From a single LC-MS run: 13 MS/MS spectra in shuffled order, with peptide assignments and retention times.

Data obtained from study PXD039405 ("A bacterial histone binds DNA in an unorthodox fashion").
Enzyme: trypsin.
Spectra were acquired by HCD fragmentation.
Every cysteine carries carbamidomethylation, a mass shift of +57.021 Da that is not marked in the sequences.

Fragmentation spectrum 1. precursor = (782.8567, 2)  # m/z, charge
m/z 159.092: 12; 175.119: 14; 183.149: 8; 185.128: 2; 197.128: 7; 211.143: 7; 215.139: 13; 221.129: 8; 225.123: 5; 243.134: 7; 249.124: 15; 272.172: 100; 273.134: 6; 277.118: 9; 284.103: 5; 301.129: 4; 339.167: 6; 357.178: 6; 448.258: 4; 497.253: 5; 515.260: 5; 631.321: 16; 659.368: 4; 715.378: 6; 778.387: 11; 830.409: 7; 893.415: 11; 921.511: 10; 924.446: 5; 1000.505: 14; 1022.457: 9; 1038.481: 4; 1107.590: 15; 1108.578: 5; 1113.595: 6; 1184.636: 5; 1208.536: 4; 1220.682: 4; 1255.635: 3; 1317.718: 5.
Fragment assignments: 159.092 (imm. W) | 175.119 (y1) | 215.139 (a2) | 225.123 (b2-H2O) | 243.134 (b2) | 272.172 (y2) | 273.134 (int(NW-CO)) | 301.129 (int(NW)) | 339.167 (b3-H2O) | 357.178 (b3) | 631.321 (y5) | 778.387 (y6) | 893.415 (y7) | 1022.457 (y8) | 1208.536 (y9)
Peptide candidates:
  ELNWEDFPFDPR, very high, 99%
Recorded at 133.5 min

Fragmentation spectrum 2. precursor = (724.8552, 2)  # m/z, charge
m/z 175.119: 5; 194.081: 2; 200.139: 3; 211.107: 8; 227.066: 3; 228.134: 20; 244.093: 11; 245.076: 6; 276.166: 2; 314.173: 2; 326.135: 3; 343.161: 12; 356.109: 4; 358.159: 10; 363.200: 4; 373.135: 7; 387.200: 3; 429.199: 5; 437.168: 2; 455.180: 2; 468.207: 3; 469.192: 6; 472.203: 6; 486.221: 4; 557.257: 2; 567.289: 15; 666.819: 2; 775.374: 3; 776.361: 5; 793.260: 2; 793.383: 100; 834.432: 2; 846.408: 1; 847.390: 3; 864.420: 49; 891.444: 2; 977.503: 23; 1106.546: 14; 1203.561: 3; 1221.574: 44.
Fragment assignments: 175.119 (y1) | 200.139 (a2) | 211.107 (b2-NH3) | 227.066 (int(DE-H2O)) | 228.134 (b2) | 244.093 (int(QD)) | 245.076 (int(DE)) | 276.166 (y2) | 314.173 (int(ELA)) | 326.135 (b3-NH3) | 343.161 (b3) | 358.159 (int(DEL)) | 363.200 (y3) | 373.135 (int(QDE)) | 429.199 (int(DELA)) | 455.180 (b4-NH3) | 472.203 (b4) | 486.221 (int(QDEL)) | 567.289 (y5) | 775.374 (y7-H2O) | 776.361 (y7-NH3) | 793.383 (y7) | 846.408 (y8-H2O) | 847.390 (y8-NH3) | 864.420 (y8) | 977.503 (y9) | 1106.546 (y10) | 1203.561 (y11-H2O) | 1221.574 (y11)
Peptide candidates:
  VQDELAPEGFSTR, very high, 99%
Recorded at 86.5 min

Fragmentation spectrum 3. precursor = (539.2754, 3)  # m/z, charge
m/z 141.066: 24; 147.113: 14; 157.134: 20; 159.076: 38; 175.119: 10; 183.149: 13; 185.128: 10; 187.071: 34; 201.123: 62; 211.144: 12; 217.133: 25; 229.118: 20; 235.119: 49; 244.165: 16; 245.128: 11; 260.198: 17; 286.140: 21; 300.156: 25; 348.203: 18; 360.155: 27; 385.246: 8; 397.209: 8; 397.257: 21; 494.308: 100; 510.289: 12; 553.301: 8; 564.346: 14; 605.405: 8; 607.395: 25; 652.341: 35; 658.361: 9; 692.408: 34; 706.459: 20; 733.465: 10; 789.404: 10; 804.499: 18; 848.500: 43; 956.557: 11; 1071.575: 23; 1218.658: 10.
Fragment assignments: 147.113 (y1) | 159.076 (a2) | 187.071 (b2) | 260.198 (y2) | 348.203 (int(LPH)) | 360.155 (int(PFD)) | 397.257 (y3) | 494.308 (y4) | 607.395 (y5) | 658.361 (y11 2+) | 706.459 (y6) | 956.557 (y8) | 1071.575 (y9) | 1218.658 (y10)
Peptide candidates:
  GENPFDSYVLPHLK, very high, 99%
Probably co-isolated: ALDIPLLNDVSIVHPSSHPK (4+, m/z 538.80): 185.128 (b2) | 244.165 (y2) | 300.156 (b3) | 510.289 (b5) | 652.341 (y6) | 789.404 (y7)
Recorded at 117.8 min

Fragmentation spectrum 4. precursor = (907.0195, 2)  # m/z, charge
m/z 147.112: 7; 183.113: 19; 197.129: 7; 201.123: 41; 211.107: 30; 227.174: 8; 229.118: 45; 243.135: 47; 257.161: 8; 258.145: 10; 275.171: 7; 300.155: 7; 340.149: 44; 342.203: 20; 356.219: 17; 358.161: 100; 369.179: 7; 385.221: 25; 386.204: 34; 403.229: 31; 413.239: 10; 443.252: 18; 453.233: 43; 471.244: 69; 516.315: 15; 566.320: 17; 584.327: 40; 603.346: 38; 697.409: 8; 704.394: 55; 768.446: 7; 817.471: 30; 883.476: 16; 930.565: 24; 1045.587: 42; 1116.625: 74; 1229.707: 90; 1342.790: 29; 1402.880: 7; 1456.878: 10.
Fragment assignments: 147.112 (y1) | 201.123 (a2) | 211.107 (b2-H2O) | 227.174 (int(LI)) | 229.118 (b2) | 243.135 (int(EL)) | 257.161 (y2-H2O) | 258.145 (y2-NH3) | 275.171 (y2) | 300.155 (int(LAD)) | 340.149 (b3-H2O) | 342.203 (int(VEL)) | 356.219 (int(ELI)) | 358.161 (b3) | 385.221 (y3-H2O) | 386.204 (y3-NH3) | 403.229 (y3) | 413.239 (int(ILAD)) | 443.252 (a4) | 453.233 (b4-H2O) | 471.244 (b4) | 516.315 (y4) | 566.320 (b5-H2O) | 584.327 (b5) | 603.346 (y5) | 697.409 (b6) | 704.394 (y6) | 768.446 (b7) | 817.471 (y7) | 883.476 (b8) | 930.565 (y8) | 1045.587 (y9) | 1116.625 (y10) | 1229.707 (y11) | 1342.790 (y12)
Peptide candidates:
  EVELILADLLTSIQQK, very high, 99%
Recorded at 144.3 min

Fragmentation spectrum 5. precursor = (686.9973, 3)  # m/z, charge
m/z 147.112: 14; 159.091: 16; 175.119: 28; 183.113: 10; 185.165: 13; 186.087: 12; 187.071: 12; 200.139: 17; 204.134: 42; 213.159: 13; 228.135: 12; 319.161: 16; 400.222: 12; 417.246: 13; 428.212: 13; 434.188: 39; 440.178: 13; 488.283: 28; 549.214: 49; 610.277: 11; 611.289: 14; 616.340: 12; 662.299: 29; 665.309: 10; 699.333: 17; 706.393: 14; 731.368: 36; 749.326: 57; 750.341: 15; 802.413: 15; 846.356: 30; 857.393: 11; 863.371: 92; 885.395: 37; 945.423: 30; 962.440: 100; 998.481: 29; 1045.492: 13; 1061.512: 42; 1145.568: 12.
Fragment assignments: 147.112 (y1) | 185.165 (int(IV-CO)) | 186.087 (int(GAG)) | 187.071 (int(GE)) | 204.134 (y2) | 213.159 (int(IV)) | 319.161 (y3) | 428.212 (int(EQLG)) | 434.188 (y4) | 440.178 (b4-H2O) | 549.214 (y5) | 610.277 (b6-H2O) | 662.299 (y6) | 699.333 (b7) | 749.326 (y7) | 846.356 (y8-NH3) | 857.393 (a9) | 863.371 (y8) | 885.395 (b9) | 945.423 (y9-NH3) | 962.440 (y9) | 998.481 (b10) | 1061.512 (y10)
Peptide candidates:
  EAEQLGAGEIVVNSIDDDGK, very high, 99%
Recorded at 116.4 min

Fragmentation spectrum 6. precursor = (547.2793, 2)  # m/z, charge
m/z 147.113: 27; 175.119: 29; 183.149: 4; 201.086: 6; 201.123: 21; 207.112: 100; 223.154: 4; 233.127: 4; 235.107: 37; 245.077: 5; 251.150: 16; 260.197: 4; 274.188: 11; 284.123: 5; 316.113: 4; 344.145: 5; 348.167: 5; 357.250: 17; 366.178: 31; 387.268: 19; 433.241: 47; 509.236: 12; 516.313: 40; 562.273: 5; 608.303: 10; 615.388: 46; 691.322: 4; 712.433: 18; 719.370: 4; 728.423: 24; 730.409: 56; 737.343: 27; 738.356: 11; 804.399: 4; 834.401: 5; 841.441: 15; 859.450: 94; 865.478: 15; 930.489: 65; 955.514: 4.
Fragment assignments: 175.119 (y1) | 201.086 (int(AE)) | 207.112 (a2) | 235.107 (b2) | 245.077 (int(ED)) | 274.188 (y2) | 316.113 (int(AED)) | 344.145 (int(EDV)) | 387.268 (y3) | 516.313 (y4) | 615.388 (y5) | 730.409 (y6) | 841.441 (y7-H2O) | 859.450 (y7) | 930.489 (y8)
Peptide candidates:
  YAEDVEIVR, very high, 99%
Probably co-isolated: DIHLEEPIK (2+, m/z 547.30): 147.113 (y1) | 260.197 (y2) | 357.250 (y3) | 366.178 (b3) | 608.303 (b5) | 728.423 (y6) | 737.343 (b6) | 834.401 (b7) | 865.478 (y7)
Recorded at 74.7 min

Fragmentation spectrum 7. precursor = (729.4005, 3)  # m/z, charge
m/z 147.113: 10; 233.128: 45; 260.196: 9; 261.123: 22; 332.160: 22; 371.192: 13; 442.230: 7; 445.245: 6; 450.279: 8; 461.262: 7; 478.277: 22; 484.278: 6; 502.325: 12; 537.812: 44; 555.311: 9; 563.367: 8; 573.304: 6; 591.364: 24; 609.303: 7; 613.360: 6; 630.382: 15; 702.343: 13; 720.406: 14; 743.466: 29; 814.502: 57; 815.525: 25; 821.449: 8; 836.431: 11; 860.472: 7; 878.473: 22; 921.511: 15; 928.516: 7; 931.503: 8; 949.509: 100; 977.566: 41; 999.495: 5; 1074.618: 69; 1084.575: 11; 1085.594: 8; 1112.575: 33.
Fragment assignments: 147.113 (y1) | 233.128 (int(YP-CO)) | 260.196 (y2) | 261.123 (int(YP)) | 332.160 (int(AYP)) | 371.192 (int(LQE)) | 442.230 (int(ALQE)) | 445.245 (int(PYAL)) | 450.279 (a5) | 478.277 (b5) | 484.278 (int(LQEL)) | 502.325 (y4) | 537.812 (y9 2+) | 563.367 (a6) | 573.304 (int(PYALQ)) | 591.364 (b6) | 613.360 (y5-NH3) | 630.382 (y5) | 702.343 (int(PYALQE)) | 720.406 (b7) | 743.466 (y6) | 814.502 (y7) | 821.449 (b8) | 878.473 (b9) | 921.511 (a10) | 931.503 (b10-H2O) | 949.509 (b10) | 977.566 (y8) | 1074.618 (y9) | 1084.575 (a11) | 1112.575 (b11)
Peptide candidates:
  LGVAHIETGAYPYALQELLK, very high, 99%
Recorded at 125.8 min

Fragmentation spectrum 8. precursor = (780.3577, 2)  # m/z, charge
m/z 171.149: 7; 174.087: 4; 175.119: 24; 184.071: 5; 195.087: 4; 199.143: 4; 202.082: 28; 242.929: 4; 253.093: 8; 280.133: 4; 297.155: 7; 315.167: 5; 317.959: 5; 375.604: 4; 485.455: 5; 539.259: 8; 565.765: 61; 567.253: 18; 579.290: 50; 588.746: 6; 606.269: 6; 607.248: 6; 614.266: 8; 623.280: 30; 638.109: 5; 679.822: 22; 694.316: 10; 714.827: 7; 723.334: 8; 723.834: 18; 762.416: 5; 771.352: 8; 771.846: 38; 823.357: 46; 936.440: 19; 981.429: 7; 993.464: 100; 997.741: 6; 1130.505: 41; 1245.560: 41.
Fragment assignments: 174.087 (a2) | 175.119 (y1) | 184.071 (b2-H2O) | 195.087 (int(HG)) | 202.082 (b2) | 253.093 (int(DH)) | 297.155 (b3-H2O) | 315.167 (b3) | 539.259 (a5) | 565.765 (y9 2+) | 567.253 (b5) | 579.290 (y4) | 606.269 (b6-H2O) | 607.248 (b6-NH3) | 614.266 (y10-H2O 2+) | 623.280 (y10 2+) | 679.822 (y11 2+) | 694.316 (y5) | 714.827 (y12-NH3 2+) | 723.334 (y12 2+) | 771.352 (parent-H2O 2+) | 771.846 (parent-NH3 2+) | 823.357 (y6) | 936.440 (y7) | 981.429 (b9) | 993.464 (y8) | 1245.560 (y10)
Peptide candidates:
  NSIDHGIEDQFER, very high, 99%
Recorded at 75.7 min

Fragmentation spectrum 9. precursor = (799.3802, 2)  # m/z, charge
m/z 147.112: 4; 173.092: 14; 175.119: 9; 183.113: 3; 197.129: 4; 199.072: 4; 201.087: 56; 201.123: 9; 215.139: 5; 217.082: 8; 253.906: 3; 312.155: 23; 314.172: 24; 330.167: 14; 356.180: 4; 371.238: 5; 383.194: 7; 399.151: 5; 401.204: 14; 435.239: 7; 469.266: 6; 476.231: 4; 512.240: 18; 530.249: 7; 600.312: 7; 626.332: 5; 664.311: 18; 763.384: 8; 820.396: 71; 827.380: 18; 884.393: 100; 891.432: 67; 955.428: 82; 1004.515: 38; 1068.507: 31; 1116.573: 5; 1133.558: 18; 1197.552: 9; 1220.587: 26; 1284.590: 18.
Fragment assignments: 173.092 (a2) | 175.119 (y1) | 183.113 (int(LS-H2O)) | 199.072 (int(SE-H2O)) | 201.087 (b2) | 201.123 (int(LS)) | 217.082 (int(SE)) | 312.155 (int(ELS-H2O)) | 314.172 (b3) | 330.167 (int(ELS)) | 371.238 (y3-CH4SO) | 383.194 (b4-H2O) | 401.204 (b4) | 435.239 (y3) | 512.240 (b5-H2O) | 530.249 (b5) | 600.312 (y5-CH4SO) | 664.311 (y5) | 820.396 (y7-CH4SO) | 827.380 (y6) | 884.393 (y7) | 891.432 (y8-CH4SO) | 955.428 (y8) | 1004.515 (y9-CH4SO) | 1068.507 (y9) | 1133.558 (y10-CH4SO) | 1197.552 (y10) | 1220.587 (y11-CH4SO) | 1284.590 (y11)
Peptide candidates:
  AELSELAGYNDM(+15.99)IR, very high, 99%
Recorded at 99.9 min

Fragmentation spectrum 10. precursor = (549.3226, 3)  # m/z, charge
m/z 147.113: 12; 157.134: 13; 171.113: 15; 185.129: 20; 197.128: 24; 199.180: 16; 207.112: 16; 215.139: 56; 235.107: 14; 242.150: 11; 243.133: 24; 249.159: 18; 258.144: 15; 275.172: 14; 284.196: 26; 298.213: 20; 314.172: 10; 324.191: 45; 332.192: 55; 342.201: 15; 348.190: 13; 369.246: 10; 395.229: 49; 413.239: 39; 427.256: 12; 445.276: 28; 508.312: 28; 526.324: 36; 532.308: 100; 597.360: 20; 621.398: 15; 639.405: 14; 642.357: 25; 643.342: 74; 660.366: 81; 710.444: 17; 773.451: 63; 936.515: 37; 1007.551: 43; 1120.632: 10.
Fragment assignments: 147.113 (y1) | 157.134 (int(AL-CO)) | 171.113 (int(VA)) | 185.129 (int(AL)) | 207.112 (int(AY-CO)) | 215.139 (a2) | 235.107 (int(AY)) | 242.150 (int(LQ)) | 243.133 (b2) | 258.144 (y2-NH3) | 275.172 (y2) | 284.196 (int(IVA)) | 298.213 (int(ALI)) | 324.191 (b3-H2O) | 332.192 (y3) | 342.201 (b3) | 348.190 (int(IAY)) | 369.246 (int(ALIA)) | 395.229 (b4-H2O) | 413.239 (b4) | 445.276 (y4) | 508.312 (b5-H2O) | 526.324 (b5) | 532.308 (y5) | 621.398 (b6-H2O) | 639.405 (b6) | 642.357 (y6-H2O) | 643.342 (y6-NH3) | 660.366 (y6) | 710.444 (b7) | 773.451 (y7) | 936.515 (y8) | 1007.551 (y9) | 1120.632 (y10)
Peptide candidates:
  EIVALIAYLQSLGQK, very high, 99%
Recorded at 140.2 min

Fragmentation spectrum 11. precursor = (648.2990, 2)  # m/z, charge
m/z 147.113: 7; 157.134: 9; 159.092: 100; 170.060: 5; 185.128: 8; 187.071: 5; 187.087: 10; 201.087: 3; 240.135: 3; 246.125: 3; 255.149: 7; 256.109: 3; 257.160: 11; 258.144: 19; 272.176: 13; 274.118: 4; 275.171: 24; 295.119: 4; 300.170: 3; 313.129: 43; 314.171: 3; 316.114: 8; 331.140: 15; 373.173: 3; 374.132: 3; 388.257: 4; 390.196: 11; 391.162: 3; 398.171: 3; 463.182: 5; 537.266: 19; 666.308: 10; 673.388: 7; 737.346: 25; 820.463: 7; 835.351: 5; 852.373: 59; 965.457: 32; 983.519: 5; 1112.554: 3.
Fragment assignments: 147.113 (y1) | 159.092 (imm. W) | 187.071 (int(DA)) | 201.087 (int(AE)) | 246.125 (int(SW-CO)) | 256.109 (int(SW-H2O)) | 257.160 (y2-H2O) | 258.144 (y2-NH3) | 272.176 (int(WL-CO)) | 274.118 (int(SW)) | 275.171 (y2) | 300.170 (int(WL)) | 313.129 (b3-H2O) | 316.114 (int(DAE)) | 331.140 (b3) | 373.173 (y3-NH3) | 390.196 (y3) | 391.162 (int(FDQ)) | 463.182 (int(DAEF)) | 537.266 (y4) | 666.308 (y5) | 737.346 (y6) | 835.351 (y7-NH3) | 852.373 (y7) | 965.457 (y8)
Peptide candidates:
  GSWLDAEFDQK, very high, 99%
Recorded at 113.9 min

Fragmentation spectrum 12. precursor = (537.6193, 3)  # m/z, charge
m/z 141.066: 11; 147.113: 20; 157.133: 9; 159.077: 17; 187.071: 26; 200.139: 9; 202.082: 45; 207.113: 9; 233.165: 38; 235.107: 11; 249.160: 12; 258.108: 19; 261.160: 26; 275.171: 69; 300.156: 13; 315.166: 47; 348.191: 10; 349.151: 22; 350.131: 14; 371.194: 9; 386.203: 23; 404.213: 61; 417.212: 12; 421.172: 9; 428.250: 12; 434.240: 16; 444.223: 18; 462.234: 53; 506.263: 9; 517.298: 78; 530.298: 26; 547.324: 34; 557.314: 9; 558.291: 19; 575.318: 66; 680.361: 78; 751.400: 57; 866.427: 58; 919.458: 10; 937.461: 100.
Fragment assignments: 147.113 (y1) | 159.077 (int(AD-CO)) | 187.071 (int(AD)) | 200.139 (y2-H2O) | 202.082 (int(SN)) | 207.113 (int(FS-CO)) | 233.165 (a2) | 235.107 (int(FS)) | 258.108 (int(ADA)) | 261.160 (b2) | 275.171 (y3) | 300.156 (int(LEG)) | 315.166 (int(SNL)) | 348.191 (b3) | 349.151 (int(FSN)) | 350.131 (int(DAY)) | 371.194 (int(LEGA)) | 386.203 (y4-H2O) | 404.213 (y4) | 421.172 (int(ADAY)) | 434.240 (a4) | 444.223 (b4-H2O) | 462.234 (b4) | 517.298 (y5) | 547.324 (a5) | 558.291 (b5-NH3) | 575.318 (b5) | 680.361 (y6) | 751.400 (y7) | 866.427 (y8) | 919.458 (y9-H2O) | 937.461 (y9)
Peptide candidates:
  LFSNLVADAYLEGAK, very high, 99%
Recorded at 125.6 min

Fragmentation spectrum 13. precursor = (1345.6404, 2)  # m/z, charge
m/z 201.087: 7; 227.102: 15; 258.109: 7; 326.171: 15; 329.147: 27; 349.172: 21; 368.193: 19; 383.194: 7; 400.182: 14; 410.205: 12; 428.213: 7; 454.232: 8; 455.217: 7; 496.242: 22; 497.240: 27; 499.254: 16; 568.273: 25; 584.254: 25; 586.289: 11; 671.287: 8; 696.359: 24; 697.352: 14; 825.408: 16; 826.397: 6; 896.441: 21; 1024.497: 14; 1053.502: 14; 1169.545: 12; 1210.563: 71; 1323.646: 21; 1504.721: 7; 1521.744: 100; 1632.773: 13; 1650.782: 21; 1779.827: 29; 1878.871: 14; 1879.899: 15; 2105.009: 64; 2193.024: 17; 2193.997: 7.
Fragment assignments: 201.087 (int(AE)) | 227.102 (int(PE)) | 258.109 (int(EQ)) | 326.171 (int(PEV)) | 329.147 (int(EQA)) | 349.172 (y3) | 410.205 (b5-H2O) | 428.213 (b5) | 455.217 (int(PEVE)) | 496.242 (y4) | 499.254 (b6) | 568.273 (b7-H2O) | 586.289 (b7) | 696.359 (y6) | 825.408 (y7) | 896.441 (y8) | 1024.497 (y9) | 1169.545 (b12) | 1210.563 (y11) | 1323.646 (y12) | 1504.721 (y14-NH3) | 1521.744 (y14) | 1632.773 (y15-H2O) | 1650.782 (y15) | 1779.827 (y16) | 1878.871 (y17) | 2105.009 (y19)
Peptide candidates:
  VAGAEASPEVEEPTIGEQAESLFSDK, very high, 99%
Recorded at 125.3 min